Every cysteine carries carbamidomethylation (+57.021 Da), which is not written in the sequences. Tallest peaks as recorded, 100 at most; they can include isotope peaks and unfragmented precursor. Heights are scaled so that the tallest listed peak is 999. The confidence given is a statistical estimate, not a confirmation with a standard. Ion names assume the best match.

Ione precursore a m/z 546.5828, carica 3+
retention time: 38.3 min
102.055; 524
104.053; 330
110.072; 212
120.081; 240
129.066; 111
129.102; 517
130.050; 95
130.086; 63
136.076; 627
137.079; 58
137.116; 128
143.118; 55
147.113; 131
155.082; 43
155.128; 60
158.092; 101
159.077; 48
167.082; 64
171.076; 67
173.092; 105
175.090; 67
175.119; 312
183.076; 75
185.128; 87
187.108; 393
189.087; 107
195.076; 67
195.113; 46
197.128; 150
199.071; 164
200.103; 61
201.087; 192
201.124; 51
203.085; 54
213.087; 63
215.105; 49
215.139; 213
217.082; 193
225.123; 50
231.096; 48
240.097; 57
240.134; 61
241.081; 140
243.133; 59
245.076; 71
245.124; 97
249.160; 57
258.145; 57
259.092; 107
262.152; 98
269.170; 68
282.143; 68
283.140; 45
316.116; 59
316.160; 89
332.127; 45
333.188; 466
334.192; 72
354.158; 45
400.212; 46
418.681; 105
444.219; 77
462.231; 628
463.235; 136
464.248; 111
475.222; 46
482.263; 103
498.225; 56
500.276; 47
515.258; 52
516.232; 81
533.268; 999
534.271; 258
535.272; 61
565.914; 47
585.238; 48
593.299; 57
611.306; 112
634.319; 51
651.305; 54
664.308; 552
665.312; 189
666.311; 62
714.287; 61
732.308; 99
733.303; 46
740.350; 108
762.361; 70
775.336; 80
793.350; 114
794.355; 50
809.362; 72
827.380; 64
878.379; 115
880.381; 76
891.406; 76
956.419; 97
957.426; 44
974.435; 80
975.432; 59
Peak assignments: a1 102.055, imm. M 104.053, y1-NH3 158.092, AS internal 159.077, AE-CO internal 173.092, MA-CO internal 175.090, y1 175.119, AE-H2O internal 183.076, ES-CO internal 189.087, ES-H2O internal 199.071, AE internal 201.087, MA internal 203.085, a2 215.139, ES internal 217.082, b2-H2O 225.123, EE-CO internal 231.096, KE-H2O internal 240.134, EE-H2O internal 241.081, b2 243.133, y2-NH3 245.124, KE internal 258.145, EE internal 259.092, y2 262.152, y3-NH3 316.160, EMA internal 332.127, y3 333.188, y3 isotope 334.192, y4-H2O 444.219, y4 462.231, y4 isotope 463.235, b4-H2O 482.263, b4 500.276, y5-H2O 515.258, KEEE internal 516.232, y5 533.268, y5 isotope 534.271, y5 2nd isotope 535.272, b5-H2O 611.306, y6 664.308, y6 isotope 665.312, y6 2nd isotope 666.311, b13^2+ 732.308, b6-H2O 740.350, y7-H2O 775.336, y7 793.350, y7 isotope 794.355, b7-H2O 827.380, y8 880.381, b8-H2O 956.419, b8-H2O isotope 957.426, b8 974.435, b8 isotope 975.432
Leading candidate: EIKEEESEMAEASR (prob. 99%)
Modifications: none | Calculated monoisotopic mass: 1636.7250 Da | Precursor mass error: +0.9 ppm | Share of listed intensity explained: 62% | Bond coverage: 10 of 13 | Source protein: Transmembrane and coiled-coil domain-containing protein 4 (TMCO4, Q5TGY1) | Protein positions: 165-178

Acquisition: The origin of the sample is Homo sapiens. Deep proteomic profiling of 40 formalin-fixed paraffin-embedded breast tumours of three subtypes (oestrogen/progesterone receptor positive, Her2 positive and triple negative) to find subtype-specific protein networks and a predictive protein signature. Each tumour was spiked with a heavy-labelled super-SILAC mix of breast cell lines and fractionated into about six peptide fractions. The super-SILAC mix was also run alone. Experimental condition: material: breast tumour tissue (FFPE) spiked with super-SILAC mix. Digested with trypsin. For these spectra the fragmentation method was HCD.